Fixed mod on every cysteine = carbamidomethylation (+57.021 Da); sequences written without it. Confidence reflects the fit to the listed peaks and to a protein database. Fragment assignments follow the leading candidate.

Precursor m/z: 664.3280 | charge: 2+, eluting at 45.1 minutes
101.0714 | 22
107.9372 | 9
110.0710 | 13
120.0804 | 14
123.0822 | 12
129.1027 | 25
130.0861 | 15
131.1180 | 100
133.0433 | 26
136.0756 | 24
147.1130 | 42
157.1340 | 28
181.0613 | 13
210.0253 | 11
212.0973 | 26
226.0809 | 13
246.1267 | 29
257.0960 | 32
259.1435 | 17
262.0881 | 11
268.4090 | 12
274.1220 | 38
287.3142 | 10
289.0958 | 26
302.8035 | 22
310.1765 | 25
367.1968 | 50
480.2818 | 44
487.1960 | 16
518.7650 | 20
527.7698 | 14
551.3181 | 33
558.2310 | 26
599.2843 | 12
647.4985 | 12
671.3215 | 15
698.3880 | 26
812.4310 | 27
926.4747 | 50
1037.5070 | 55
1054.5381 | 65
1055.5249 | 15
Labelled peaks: 147.1130 is y1, 310.1765 is y2, 367.1968 is y3, 480.2818 is y4, 551.3181 is y5, 698.3880 is y6, 812.4310 is y7, 926.4747 is y8, 1054.5381 is y9, 527.7698 is y9^2+, 274.1220 is b2, 129.1027 is y1-18, 130.0861 is y1-17, 1037.5070 is y9-17, 246.1267 is a2, 289.0958 is int(CQ), 101.0714 is imm. Q, 120.0804 is imm. F, 133.0433 is imm. C(cam), 136.0756 is imm. Y
Top hit: LCQNNFALGYK
Confidence in the match: 0.99
Runners-up: none close
Mods: only the fixed ones
Chemical formula: C59H90N16O17S
Precursor mass error: +1.8 ppm
Intensity explained: 59%
Backbone bonds with an ion: 9 of 10
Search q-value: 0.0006
Source protein: Non-selective voltage-gated ion channel VDAC3 (Vdac3, Q9R1Z0)
Location: 164-174
Neutral mass: 1326.641 Da
Residues the ladder does not order: L1-C2

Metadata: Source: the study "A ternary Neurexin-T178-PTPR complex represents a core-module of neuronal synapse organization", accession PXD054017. Species listed for the study: Mus musculus and Rattus norvegicus. The sample: genotype: T178B knockdown (shRNA); treatment: affinity purification with anti-PTPRS; method: Q Exactive HF-X, HCD top25. The protease used was trypsin.